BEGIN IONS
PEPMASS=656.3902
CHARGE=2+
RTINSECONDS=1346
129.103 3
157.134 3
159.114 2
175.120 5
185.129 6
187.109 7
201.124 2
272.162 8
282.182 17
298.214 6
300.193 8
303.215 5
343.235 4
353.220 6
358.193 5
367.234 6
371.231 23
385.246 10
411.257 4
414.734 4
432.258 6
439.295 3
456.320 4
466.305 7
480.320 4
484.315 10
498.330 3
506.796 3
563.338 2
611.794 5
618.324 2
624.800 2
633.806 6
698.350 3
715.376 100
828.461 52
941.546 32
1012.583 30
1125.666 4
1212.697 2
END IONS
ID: VSIAILPADEKR
Certainty: 0.99
Modifications: none | Theoretical neutral mass: 1310.7558 Da | Error: +7.7 ppm | Share of listed intensity explained: 92% | Backbone bonds with an ion: 10 of 11 | Protein: Uncharacterized protein (MMP0335, Q6M0D6) | Organism: Methanococcus maripaludis | Precursor neutral mass: 1310.766 Da | Order taken from the database: A8-D9
Assigned peaks:
157.134  int(IA-CO)
159.114  a2
175.120  y1
185.129  int(IA)
187.109  b2
201.124  int(SI)
272.162  int(SIA)
282.182  b3-H2O
298.214  int(IAI)
300.193  b3
303.215  y2
343.235  a4
353.220  b4-H2O
358.193  y6^2
371.231  b4
385.246  int(SIAI)
414.734  y7^2
432.258  y3
456.320  a5
466.305  b5-H2O
484.315  b5
506.796  y9^2
563.338  y10^2
618.324  y5
698.350  y6-NH3
715.376  y6
828.461  y7
941.546  y8
1012.583  y9
1125.666  y10
1212.697  y11

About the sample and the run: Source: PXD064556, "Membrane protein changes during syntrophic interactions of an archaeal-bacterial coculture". Organisms in this study: Nitratidesulfovibrio vulgaris str. Hildenborough and Methanococcus maripaludis S2. Experimental condition: material: whole cells; medium: CCMA medium, anaerobic, 37 °C; time: stationary phase. Proteolysis was carried out with trypsin. Acquired on Orbitrap Exploris 480 with HCD.